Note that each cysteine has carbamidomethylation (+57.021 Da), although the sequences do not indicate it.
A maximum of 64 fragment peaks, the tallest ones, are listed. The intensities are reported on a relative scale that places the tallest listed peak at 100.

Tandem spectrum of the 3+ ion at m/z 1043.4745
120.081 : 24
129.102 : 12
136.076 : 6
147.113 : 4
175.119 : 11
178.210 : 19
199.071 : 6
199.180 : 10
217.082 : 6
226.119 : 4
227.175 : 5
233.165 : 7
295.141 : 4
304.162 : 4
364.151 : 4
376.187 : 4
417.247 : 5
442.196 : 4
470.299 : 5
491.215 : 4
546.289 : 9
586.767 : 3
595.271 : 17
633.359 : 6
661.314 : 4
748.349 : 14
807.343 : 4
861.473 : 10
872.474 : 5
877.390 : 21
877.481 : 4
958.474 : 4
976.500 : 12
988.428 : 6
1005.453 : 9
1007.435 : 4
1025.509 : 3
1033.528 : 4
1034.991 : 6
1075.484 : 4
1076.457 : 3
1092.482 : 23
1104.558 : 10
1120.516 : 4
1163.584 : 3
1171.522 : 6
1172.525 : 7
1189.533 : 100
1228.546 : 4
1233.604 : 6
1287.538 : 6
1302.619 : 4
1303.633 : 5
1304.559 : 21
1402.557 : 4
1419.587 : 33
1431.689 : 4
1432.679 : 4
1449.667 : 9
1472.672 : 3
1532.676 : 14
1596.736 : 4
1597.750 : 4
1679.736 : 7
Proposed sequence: ILDKYDLN(+0.98)GAESEFLDDPSQESDELER
Conf.: 99%
Mods: deamidation on N8; Elemental formula: C133H202N32O55; Calculated mass: 3127.3993 Da; Mass error: +0.7 ppm; Intensity explained: 81%; Observed mass: 3127.402 Da
Matched peaks:
y1+ 175.12
y2+ 304.16
y3+ 417.25
y4+ 546.29
y5+ 661.31
y6+ 748.35
y7+ 877.39
y8+ 1005.45
y9+ 1092.48
y10+ 1189.53
y10++ 595.27
y11+ 1304.56
y12+ 1419.59
y13+ 1532.68
y14+ 1679.74
b2+ 227.18
b4+ 470.30
b5+ 633.36
b7+ 861.47
b8+ 976.50
b9+ 1033.53
b10+ 1104.56
b11+ 1233.60
b13+ 1449.67
b14+ 1596.74
y8-NH3+ 988.43
y10-H2O+ 1171.52
y11-NH3+ 1287.54
y12-NH3+ 1402.56
b12-H2O+ 1302.62
a2+ 199.18
internal ES-H2O 199.07
internal ES 217.08
internal SEF 364.15
internal FLD 376.19
internal PSQE 442.20
internal FLDD 491.22
immonium F 120.08
immonium Y 136.08
y10-H2O+ iso1 1172.53
b12-H2O+ iso1 1303.63
b14+ iso1 1597.75

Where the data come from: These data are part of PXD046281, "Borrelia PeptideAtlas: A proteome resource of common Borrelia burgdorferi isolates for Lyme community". The sample material stems from Borreliella burgdorferi. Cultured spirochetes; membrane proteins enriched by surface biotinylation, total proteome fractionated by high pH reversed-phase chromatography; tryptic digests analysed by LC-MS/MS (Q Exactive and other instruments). Sample conditions: run type: fraction series; strain: B31-5A4; extract: total proteome, high pH reversed-phase fractionation; fraction: fraction 9.